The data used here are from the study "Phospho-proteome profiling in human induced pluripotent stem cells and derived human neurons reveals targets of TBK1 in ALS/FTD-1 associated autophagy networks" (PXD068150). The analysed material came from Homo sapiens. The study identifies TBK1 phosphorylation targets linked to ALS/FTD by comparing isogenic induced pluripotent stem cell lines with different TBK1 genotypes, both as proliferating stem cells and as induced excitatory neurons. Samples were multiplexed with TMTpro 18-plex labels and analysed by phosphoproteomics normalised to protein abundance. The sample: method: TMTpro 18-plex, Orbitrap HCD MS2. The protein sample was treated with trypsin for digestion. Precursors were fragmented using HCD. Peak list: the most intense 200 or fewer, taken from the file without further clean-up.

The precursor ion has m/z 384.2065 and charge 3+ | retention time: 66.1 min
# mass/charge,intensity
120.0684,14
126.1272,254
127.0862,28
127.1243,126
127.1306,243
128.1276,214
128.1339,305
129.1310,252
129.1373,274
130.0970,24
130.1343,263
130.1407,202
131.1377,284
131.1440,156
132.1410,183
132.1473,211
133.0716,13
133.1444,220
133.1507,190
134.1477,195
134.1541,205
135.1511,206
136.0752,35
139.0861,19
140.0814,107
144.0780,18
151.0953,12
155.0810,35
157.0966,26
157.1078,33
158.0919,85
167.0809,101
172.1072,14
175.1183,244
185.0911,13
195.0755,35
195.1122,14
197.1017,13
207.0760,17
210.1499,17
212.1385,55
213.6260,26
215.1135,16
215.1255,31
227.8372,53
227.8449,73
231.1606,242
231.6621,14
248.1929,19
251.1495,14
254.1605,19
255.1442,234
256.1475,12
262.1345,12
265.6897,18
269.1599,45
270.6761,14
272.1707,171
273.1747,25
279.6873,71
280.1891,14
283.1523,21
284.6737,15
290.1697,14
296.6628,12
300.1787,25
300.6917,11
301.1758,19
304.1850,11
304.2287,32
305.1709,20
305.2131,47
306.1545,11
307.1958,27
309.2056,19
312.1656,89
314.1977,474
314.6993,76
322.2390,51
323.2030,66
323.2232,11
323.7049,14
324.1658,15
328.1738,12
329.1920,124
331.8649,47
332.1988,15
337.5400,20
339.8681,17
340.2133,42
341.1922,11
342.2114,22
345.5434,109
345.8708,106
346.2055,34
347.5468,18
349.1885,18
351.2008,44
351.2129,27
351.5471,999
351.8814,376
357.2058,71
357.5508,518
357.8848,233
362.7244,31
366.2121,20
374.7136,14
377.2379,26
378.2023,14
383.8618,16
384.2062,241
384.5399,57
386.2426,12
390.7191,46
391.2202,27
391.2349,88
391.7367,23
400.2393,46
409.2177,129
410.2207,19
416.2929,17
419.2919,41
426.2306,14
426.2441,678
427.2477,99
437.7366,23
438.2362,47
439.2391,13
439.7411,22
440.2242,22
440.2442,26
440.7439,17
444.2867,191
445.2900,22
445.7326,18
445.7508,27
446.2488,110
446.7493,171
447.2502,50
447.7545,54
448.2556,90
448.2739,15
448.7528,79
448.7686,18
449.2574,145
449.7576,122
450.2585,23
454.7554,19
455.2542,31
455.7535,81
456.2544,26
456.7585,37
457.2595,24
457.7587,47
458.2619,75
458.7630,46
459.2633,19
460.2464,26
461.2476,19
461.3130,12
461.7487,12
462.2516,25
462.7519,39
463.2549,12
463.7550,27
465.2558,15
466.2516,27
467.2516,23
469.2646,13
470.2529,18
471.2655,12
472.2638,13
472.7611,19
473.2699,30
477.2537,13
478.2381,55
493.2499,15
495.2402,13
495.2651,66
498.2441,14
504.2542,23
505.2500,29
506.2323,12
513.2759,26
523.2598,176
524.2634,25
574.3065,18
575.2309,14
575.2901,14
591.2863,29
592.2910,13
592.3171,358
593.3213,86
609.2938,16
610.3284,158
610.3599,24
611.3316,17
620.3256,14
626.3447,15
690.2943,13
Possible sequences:
  (tmtpro)-RPS(ph)PGPR - 0.99
Molecular formula: C40[13C]7H81N14[15N]2O15P; Cleavages seen: 6 of 6; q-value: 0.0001; Protein: Katanin p60 ATPase-containing subunit A1 (KATNA1, O75449); Residues: 107-113; Organism: Homo sapiens
Fragment ions:
y1: 175.1183
y2: 272.1707
y3: 329.1920
y4: 426.2441
y4²⁺: 213.6260
y6: 690.2943
b1: 461.3130
b1²⁺: 231.1606
b2²⁺: 279.6873
b5²⁺: 440.2242
y1-H2O: 157.1078
y1-NH3: 158.0919
y2-H2O: 254.1605
y2-NH3: 255.1442
y3-NH3: 312.1656
y4-NH3: 409.2177
y5-H3PO4: 495.2651
y5-H2O: 575.2309
y6-H3PO4: 592.3171
y6-H3PO4²⁺: 296.6628
b3-H3PO4²⁺: 314.1977
b4-H3PO4²⁺: 362.7244
b5-H3PO4²⁺: 391.2349
p-H3PO4³⁺: 351.5471
p-H2O³⁺: 378.2023
p³⁺: 384.2062
int. PG-CO: 127.0862
int. PG: 155.0810
tag ion: 305.2131
reporter ion: 126.1272
reporter ion: 127.1243
reporter ion: 127.1306
reporter ion: 128.1276
reporter ion: 128.1339
reporter ion: 129.1310
reporter ion: 129.1373
reporter ion: 130.1343
reporter ion: 130.1407
reporter ion: 131.1377
reporter ion: 131.1440
reporter ion: 132.1410
reporter ion: 132.1473
reporter ion: 133.1444
reporter ion: 133.1507
reporter ion: 134.1477
reporter ion: 134.1541
reporter ion: 135.1511
b1²⁺ isotope: 231.6621
y2-NH3 isotope: 256.1475
y2 isotope: 273.1747
b2²⁺ isotope: 280.1891
b3-H3PO4²⁺ isotope: 314.6993
p-H3PO4³⁺ isotope: 351.8814
p³⁺ isotope: 384.5399
b5-H3PO4²⁺ isotope: 391.7367
y4-NH3 isotope: 410.2207
y4 isotope: 427.2477
y6-H3PO4 isotope: 593.3213